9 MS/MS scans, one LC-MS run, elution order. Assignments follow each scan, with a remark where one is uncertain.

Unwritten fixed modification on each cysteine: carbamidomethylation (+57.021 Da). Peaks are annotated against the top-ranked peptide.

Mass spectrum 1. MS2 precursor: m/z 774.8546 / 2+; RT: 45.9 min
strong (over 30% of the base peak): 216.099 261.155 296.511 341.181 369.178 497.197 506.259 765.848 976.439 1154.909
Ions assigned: 261.155 is y2, 506.259 is y5, 976.439 is y9, 216.099 is b2, 369.178 is b4-NH3, 765.848 is precursor-NH3²⁺
Proposed peptide: QSGLADGYSYSSANK at M+1
How sure: moderate
Precursor neutral mass: 1547.695 Da (M+1 peak)

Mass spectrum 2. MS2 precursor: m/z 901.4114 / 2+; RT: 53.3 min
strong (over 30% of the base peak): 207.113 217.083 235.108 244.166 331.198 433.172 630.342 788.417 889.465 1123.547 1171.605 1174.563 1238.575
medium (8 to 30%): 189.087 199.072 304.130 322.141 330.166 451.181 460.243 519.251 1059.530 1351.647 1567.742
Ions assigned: 244.166 is y2, 331.198 is y3, 460.243 is y4, 630.342 is y6, 788.417 is y8, 889.465 is y9, 1123.547 is y11, 1238.575 is y12, 1351.647 is y13, 1567.742 is y15, 235.108 is b2, 322.141 is b3, 451.181 is b4, 1059.530 is y11-CH4SO, 1174.563 is y12-CH4SO, 304.130 is b3-H2O, 433.172 is b4-H2O, 207.113 is a2, 189.087 is internal-SE-CO, 199.072 is internal-SE-H2O, 217.083 is internal-SE, 330.166 is internal-SEL
Proposed peptide: YASELDSM[Oxidation]TGTGIESPK
How sure: very strong
Molecular formula: C75H120N18O31S; Theoretical neutral mass: 1800.8088 Da; Precursor error: -0.3 ppm; Cleavages seen: 11 of 16; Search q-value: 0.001; Precursor neutral mass: 1800.808 Da; Order not shown by the fragments: Y1-A2, S7-M8, G10-T11, G12-I13, P16-K17

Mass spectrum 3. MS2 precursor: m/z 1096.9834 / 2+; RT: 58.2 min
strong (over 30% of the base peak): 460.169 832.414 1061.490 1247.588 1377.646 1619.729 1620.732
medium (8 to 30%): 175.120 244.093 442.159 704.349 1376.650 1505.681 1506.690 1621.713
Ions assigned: 175.120 is y1, 704.349 is y6, 832.414 is y7, 1061.490 is y9, 1247.588 is y11, 1376.650 is y12, 1505.681 is y13, 1619.729 is y14, 460.169 is b5, 442.159 is b5-H2O, 244.093 is internal-NE, 1377.646 is y12 iso1, 1506.690 is y13 iso1, 1620.732 is y14 iso1
Proposed peptide: DSEAGINEESVNDQSEELAR at M+1
How sure: strong
Molecular formula: C86H138N26O41; Theoretical neutral mass: 2190.9513 Da; Cleavages seen: 9 of 19; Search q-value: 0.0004; Precursor neutral mass: 2191.952 Da (M+1 peak); Order not shown by the fragments: D1-G5, S10-V11, N12-D13, S15-A19

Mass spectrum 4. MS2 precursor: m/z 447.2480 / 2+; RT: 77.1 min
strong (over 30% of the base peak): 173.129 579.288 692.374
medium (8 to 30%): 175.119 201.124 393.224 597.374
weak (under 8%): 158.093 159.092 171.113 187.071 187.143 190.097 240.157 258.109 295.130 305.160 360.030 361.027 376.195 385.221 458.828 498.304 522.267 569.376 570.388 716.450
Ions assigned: 175.119 is y1, 393.224 is y3, 522.267 is y4, 579.288 is y5, 692.374 is y6, 201.124 is b2, 158.093 is y1-NH3, 305.160 is y2-NH3, 376.195 is y3-NH3, 173.129 is a2, 171.113 is internal-LG, 187.071 is internal-GE, 258.109 is internal-GEA
Proposed peptide: SILGEAFR at M+1
How sure: very strong
Molecular formula: C40H65N11O12; Theoretical neutral mass: 891.4814 Da; Cleavages seen: 5 of 7; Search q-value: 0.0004; Precursor neutral mass: 892.481 Da (M+1 peak); Order not shown by the fragments: S1-I2, A6-F7

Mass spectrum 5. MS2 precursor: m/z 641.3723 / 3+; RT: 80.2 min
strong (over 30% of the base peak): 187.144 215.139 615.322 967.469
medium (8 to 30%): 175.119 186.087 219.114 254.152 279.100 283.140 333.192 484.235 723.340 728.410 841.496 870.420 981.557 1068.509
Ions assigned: 333.192 is y2, 615.322 is y5, 728.410 is y6, 841.496 is y7, 215.139 is b2, 981.557 is b9, 187.144 is a2, 186.087 is internal-GQ, 283.140 is internal-PGQ
Proposed peptide: ITRPIQSGQVLLPGQWK at M+1
How sure: strong
Molecular formula: C88H145N25O23; Theoretical neutral mass: 1920.0945 Da; Cleavages seen: 6 of 16; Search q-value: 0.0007; Precursor neutral mass: 1921.095 Da (M+1 peak); Order not shown by the fragments: I1-T2, R3-Q9, P13-Q15, W16-K17

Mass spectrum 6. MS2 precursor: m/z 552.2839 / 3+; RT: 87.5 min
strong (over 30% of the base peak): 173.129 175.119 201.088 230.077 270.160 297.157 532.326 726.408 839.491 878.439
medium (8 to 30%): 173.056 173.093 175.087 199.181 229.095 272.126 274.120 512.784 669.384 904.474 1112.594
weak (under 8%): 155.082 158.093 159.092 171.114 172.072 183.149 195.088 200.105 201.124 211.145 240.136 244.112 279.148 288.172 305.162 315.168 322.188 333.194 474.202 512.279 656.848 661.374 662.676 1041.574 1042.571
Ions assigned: 175.119 is y1, 322.188 is y2, 532.326 is y4, 669.384 is y5, 726.408 is y6, 839.491 is y7, 1041.574 is y8, 1112.594 is y9, 656.848 is y11²⁺, 173.056 is b2, 230.077 is b3, 158.093 is y1-NH3, 305.162 is y2-NH3, 171.114 is internal-GI, 173.093 is internal-AE-CO, 183.149 is internal-PI-CO, 195.088 is internal-GH, 201.088 is internal-AE, 211.145 is internal-PI, 272.126 is internal-AEA, 274.120 is internal-AW[Oxidation], 474.202 is internal-AEAW[Oxidation], 159.092 is immonium W, 1042.571 is y8 iso1
Proposed peptide: GDGIAEAW[Oxidation]LGHPIFR
How sure: strong
Molecular formula: C76H111N21O21; Theoretical neutral mass: 1653.8263 Da; Precursor error: +2.1 ppm; Cleavages seen: 11 of 14; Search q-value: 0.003; Precursor neutral mass: 1653.830 Da; Order not shown by the fragments: G1-D2, A5-E6, P12-I13

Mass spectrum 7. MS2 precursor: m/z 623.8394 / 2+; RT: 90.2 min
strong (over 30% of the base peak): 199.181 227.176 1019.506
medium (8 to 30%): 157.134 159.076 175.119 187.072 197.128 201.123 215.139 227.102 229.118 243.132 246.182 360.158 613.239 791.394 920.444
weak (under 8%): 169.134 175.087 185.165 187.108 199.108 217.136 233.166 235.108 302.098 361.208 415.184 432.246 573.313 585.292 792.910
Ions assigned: 246.182 is y2, 361.208 is y3, 432.246 is y4, 791.394 is y7, 920.444 is y8, 1019.506 is y9, 227.176 is b2, 199.181 is a2, 159.076 is internal-DA-CO, 187.072 is internal-DA, 201.123 is internal-VE-CO, 229.118 is internal-VE, 302.098 is internal-DAD, 360.158 is internal-VEM, 415.184 is internal-IDAD
Proposed peptide: LIVEMIDADVK at M+1
How sure: strong
Molecular formula: C55H96N12O18S; Theoretical neutral mass: 1244.6686 Da; Cleavages seen: 6 of 10; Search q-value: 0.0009; Precursor neutral mass: 1245.664 Da (M+1 peak); Order not shown by the fragments: M5-D7, V10-K11

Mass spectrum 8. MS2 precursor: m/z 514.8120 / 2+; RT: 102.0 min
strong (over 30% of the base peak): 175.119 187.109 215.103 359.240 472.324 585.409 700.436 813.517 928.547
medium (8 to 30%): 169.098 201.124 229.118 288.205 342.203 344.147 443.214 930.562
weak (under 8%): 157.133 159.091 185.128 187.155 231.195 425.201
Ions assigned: 175.119 is y1, 288.205 is y2, 359.240 is y3, 472.324 is y4, 585.409 is y5, 700.436 is y6, 813.517 is y7, 928.547 is y8, 215.103 is b2, 443.214 is b4, 425.201 is b4-H2O, 187.109 is a2, 157.133 is internal-LA-CO, 185.128 is internal-LA, 201.124 is internal-DL-CO, 229.118 is internal-DL, 342.203 is internal-LDI, 344.147 is internal-DLD
Proposed peptide: VDLDILAIR at M+1
How sure: very strong
Molecular formula: C46H82N12O14; Theoretical neutral mass: 1026.6073 Da; Cleavages seen: 8 of 8; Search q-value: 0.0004; Precursor neutral mass: 1027.609 Da (M+1 peak); Order not shown by the fragments: none

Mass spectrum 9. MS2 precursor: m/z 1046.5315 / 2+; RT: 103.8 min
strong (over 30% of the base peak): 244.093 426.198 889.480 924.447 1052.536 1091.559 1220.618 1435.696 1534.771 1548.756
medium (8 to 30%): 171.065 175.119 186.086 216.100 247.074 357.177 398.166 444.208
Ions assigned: 175.119 is y1, 1091.559 is y10, 1220.618 is y11, 1435.696 is y13, 1534.771 is y14, 244.093 is b2, 357.177 is b3, 444.208 is b4, 426.198 is b4-H2O, 216.100 is a2
Proposed peptide: DQISIVSQEPCLFAGTIGR at M+1
How sure: strong
Molecular formula: C90H147N25O30S; Theoretical neutral mass: 2090.0466 Da; Cleavages seen: 8 of 18; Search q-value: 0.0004; Precursor neutral mass: 2091.048 Da (M+1 peak); Order not shown by the fragments: D1-Q2, S7-Q8, P10-G18

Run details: Conditions of this sample: organism: Thalassiosira pseudonana; strain: CCMP1335; material: whole cells; treatment: cobalt added (no zinc); time: log phase; medium: EDTA-buffered trace metal seawater medium. Proteolytic enzyme: trypsin. Recorded on Q Exactive.